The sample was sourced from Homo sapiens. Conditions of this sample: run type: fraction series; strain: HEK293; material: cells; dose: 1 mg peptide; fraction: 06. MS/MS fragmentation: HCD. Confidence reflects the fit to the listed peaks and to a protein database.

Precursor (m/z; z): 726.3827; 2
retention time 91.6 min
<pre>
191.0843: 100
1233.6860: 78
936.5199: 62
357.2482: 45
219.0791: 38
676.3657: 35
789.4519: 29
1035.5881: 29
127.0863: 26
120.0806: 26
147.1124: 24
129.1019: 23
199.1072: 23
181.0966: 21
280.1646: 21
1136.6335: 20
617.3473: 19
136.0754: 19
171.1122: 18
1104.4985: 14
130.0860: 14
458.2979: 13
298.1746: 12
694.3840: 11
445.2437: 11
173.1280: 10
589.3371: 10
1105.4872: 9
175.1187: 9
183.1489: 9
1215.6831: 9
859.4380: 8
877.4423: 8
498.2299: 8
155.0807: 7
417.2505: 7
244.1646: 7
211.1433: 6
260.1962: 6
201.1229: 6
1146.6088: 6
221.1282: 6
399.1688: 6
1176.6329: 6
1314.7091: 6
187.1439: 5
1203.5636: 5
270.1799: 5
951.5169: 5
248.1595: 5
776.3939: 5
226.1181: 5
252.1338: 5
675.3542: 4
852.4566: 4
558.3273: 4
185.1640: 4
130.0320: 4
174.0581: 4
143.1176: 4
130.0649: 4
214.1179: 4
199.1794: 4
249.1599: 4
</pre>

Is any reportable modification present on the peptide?
Yes. Present: oxidation on M1.

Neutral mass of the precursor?
Take the m/z, subtract 1.00728, multiply what remains by 2, and you get 1450.751 Da.

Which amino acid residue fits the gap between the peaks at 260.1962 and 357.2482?
Between the peaks lies a gap of 97.0520, matching proline (P), for which the residue mass is 97.0528.

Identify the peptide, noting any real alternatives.
M(ox)APTVFLSMTPLK (99%)

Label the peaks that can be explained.
imm F at 120.0806, y1-H2O at 129.1019, y1-NH3 at 130.0860, y1 at 147.1124, b2-CH4SO at 155.0807, int PT-CO at 171.1122, int TV-CO at 173.1280, int PT-H2O at 181.0966, int PL-CO at 183.1489, a2 at 191.0843, int PT at 199.1072, int TV at 201.1229, int PL at 211.1433, b2 at 219.0791, b3-CH4SO at 252.1338, y2 at 260.1962, int PTV-H2O at 280.1646, int PTV at 298.1746, y3 at 357.2482, b4-H2O at 399.1688, int PTVF at 445.2437, y4 at 458.2979, int PTVFL at 558.3273, y5 at 589.3371, y11++ at 617.3473, y6 at 676.3657, parent-CH4SO++ at 694.3840, b7 at 776.3939, y7 at 789.4519, y8 at 936.5199, y9 at 1035.5881, y10 at 1136.6335, y11-H2O at 1215.6831, y11 at 1233.6860

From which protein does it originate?
Sideroflexin-4 (SFXN4, Q6P4A7), residues 117 to 129.